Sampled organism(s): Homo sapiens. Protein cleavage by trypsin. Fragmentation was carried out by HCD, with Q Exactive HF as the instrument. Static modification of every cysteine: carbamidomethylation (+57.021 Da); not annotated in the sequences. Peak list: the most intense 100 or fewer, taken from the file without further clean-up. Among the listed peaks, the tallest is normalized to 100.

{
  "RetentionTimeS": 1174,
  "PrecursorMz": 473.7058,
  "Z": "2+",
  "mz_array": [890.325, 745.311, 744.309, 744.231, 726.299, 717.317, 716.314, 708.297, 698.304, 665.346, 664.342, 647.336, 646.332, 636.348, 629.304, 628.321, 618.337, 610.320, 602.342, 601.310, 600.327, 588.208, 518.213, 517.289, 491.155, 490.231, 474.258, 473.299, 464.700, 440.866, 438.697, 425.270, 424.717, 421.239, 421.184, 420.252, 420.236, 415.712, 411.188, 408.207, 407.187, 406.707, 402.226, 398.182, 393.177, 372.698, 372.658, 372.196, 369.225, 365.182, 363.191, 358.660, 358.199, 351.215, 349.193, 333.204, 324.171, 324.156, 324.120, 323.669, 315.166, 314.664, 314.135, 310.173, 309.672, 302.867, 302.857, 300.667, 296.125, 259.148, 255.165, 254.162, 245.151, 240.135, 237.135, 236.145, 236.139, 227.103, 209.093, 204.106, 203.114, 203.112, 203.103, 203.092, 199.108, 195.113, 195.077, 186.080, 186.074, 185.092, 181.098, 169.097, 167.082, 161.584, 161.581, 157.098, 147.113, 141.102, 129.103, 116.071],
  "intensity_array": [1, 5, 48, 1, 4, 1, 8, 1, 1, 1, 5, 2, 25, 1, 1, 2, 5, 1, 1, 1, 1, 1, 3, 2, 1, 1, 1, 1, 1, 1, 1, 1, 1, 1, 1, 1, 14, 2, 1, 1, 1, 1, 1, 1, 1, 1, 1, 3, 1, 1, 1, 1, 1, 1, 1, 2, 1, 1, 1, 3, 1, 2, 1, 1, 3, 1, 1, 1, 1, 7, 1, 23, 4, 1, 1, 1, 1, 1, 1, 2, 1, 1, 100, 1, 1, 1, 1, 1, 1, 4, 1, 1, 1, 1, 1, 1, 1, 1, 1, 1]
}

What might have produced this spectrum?
RPPS[Phospho]PEPS [near certain]

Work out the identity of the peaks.
203.103 (y2); 254.162 (b2); 351.215 (b3); 518.213 (b4); 744.309 (b6); 372.658 (b6(2+)); 421.184 (b7(2+)); 185.092 (y2-H2O); 314.135 (y3-H2O); 411.188 (y4-H2O); 237.135 (b2-NH3); 333.204 (b3-H2O); 420.236 (b4-H3PO4); 517.289 (b5-H3PO4); 259.148 (b5-H3PO4(2+)); 646.332 (b6-H3PO4); 726.299 (b6-H2O); 323.669 (b6-H3PO4(2+)); 372.196 (b7-H3PO4(2+)); 716.314 (a6); 424.717 (prec-H3PO4(2+)); 464.700 (prec-H2O(2+)); 195.113 (int PP); 199.108 (int PE-CO); 209.093 (int PE-H2O); 227.103 (int PE); 324.156 (int PEP); 491.155 (int PS[Phospho]PE); 588.208 (int PPS[Phospho]PE); 204.106 (y2+i); 255.165 (b2+i); 324.171 (b6-H3PO4(2+)+i); 372.698 (b7-H3PO4(2+)+i); 421.239 (b4-H3PO4+i); 647.336 (b6-H3PO4+i); 717.317 (a6+i); 745.311 (b6+i)

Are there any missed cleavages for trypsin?
Zero.

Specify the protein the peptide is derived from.
Spectrin beta chain, non-erythrocytic 1 (SPTBN1, Q01082), residues 2099 to 2106.